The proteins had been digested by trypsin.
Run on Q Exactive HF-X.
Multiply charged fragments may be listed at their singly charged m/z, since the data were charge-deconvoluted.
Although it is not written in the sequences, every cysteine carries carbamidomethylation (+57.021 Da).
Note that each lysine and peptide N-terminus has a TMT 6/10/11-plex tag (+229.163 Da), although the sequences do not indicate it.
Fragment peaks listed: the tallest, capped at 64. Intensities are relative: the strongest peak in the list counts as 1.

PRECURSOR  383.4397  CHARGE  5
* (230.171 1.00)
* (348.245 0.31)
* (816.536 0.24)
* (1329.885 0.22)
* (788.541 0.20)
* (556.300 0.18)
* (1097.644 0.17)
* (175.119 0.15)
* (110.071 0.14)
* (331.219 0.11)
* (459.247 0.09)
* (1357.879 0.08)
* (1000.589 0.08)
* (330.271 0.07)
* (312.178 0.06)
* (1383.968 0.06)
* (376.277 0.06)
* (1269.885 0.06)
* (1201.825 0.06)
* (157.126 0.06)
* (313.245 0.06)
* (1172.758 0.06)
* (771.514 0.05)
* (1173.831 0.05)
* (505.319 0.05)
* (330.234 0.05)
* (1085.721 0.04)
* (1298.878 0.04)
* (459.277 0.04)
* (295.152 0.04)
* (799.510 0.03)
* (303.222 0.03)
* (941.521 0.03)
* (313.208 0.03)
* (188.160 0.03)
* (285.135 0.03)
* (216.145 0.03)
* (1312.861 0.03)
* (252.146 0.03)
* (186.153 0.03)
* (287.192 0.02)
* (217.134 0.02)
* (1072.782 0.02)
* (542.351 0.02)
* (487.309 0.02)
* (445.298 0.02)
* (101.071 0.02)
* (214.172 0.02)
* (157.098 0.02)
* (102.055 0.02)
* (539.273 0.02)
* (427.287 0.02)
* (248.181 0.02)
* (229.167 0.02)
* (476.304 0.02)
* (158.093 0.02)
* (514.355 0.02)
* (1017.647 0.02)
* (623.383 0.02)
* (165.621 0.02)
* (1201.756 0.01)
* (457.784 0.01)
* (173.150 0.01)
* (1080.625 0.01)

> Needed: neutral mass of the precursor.
The value is 1912.162 Da, the product of (m/z − 1.00728) and 5.

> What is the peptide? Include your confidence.
TQKPSKPFHR
How sure: 99%

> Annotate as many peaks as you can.
ion	m/z
tag ion	230.171
b3	816.536
a6	1329.885
a3	788.541
y4	556.300
y7	1097.644
y1	175.119
H immonium	110.071
b1	331.219
y3	459.247
b6	1357.879
y6	1000.589
y2	312.178
b2	459.277
y2-NH3	295.152
b3-NH3	799.510
a1	303.222
int KPS	542.351
Q immonium	101.071
y4-NH3	539.273
y1-NH3	158.093
y7-NH3	1080.625

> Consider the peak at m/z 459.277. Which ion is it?
The peak at m/z 459.277 is the ion b2, which here means the first 2 residues (TQ), charge 1+.